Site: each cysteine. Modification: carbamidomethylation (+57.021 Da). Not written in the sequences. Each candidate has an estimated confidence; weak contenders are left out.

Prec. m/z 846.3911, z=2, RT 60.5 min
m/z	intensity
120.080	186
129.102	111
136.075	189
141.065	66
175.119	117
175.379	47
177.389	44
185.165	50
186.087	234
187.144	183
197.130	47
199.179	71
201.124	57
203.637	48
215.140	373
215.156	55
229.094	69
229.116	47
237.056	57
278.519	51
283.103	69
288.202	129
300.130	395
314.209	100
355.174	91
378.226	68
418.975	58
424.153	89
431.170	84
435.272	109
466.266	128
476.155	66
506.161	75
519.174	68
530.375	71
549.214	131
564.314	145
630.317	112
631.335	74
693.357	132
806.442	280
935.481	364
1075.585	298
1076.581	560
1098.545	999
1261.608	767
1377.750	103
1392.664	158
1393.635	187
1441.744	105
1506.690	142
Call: ANNMYYEIEEFIR (prob. 99%)
Modified residues: none
Elemental formula: C76H110N18O24S
Calculated mass: 1690.7661 Da
Backbone bonds with an ion: 11 of 12
Protein match: Oxidoreductase, NAD-binding domain protein (ANACAC_01619, B0MDH6)
Measured neutral mass: 1690.768 Da
Order taken from the database: A1-N2
Peak labels: Imm-F = 120.080, Imm-Y = 136.075, y1 = 175.119, b2 = 186.087, internal NN = 229.094, b3-17 = 283.103, y2 = 288.202, b3 = 300.130, b4 = 431.170, y3 = 435.272, y4 = 564.314, y5 = 693.357, y6 = 806.442, y7 = 935.481, y8 = 1098.545, y9 = 1261.608, y11 = 1506.690

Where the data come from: The study's record names Anaerostipes caccae and Pseudoramibacter alactolyticus. Recorded for this sample: material: cells; time: mid-exponential phase. Protein cleavage by trypsin. Mass spectrometer: Q Exactive. Fragmentation method: HCD.